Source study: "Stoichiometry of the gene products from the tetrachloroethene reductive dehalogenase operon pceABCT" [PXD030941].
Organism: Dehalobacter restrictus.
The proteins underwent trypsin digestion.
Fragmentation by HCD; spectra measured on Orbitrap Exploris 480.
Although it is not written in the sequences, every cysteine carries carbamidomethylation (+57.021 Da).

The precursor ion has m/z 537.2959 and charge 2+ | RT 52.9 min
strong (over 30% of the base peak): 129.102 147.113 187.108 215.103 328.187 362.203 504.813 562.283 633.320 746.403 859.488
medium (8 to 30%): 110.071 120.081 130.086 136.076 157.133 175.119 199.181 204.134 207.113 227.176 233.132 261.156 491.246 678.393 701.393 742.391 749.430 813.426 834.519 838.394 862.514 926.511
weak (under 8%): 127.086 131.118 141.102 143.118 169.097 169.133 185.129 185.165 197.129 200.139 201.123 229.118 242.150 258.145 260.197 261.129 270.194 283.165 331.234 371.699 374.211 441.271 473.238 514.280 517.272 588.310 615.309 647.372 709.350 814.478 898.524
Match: DVLLAAETGGK
Probability: 0.99
Intensity explained: 63% | Source protein: Dihydroorotase (pyrC, A0A857DKP7) | Position in protein: 228-238 | Organism: Dehalobacter restrictus | Measured neutral mass: 1072.577 Da | Residues the ladder does not order: D1-V2
Fragment ions: y1-H2O at 129.102, y1-NH3 at 130.086, y1 at 147.113, int. LA-CO at 157.133, int. LA at 185.129, a2 at 187.108, int. LL-CO at 199.181, y2 at 204.134, b2 at 215.103, int. LL at 227.176, y3 at 261.156, b3 at 328.187, y4 at 362.203, b4 at 441.271, y5-H2O at 473.238, y5 at 491.246, y6 at 562.283, y7-H2O at 615.309, y7 at 633.320, y8 at 746.403, y9 at 859.488
Probably co-isolated: RLPM(ox)LDAIK, charge 2, m/z 536.81; its peaks: y2 at 260.197, b2 at 270.194, y3 at 331.234, b4 at 514.280, b6 at 742.391, b7 at 813.426, b8 at 926.511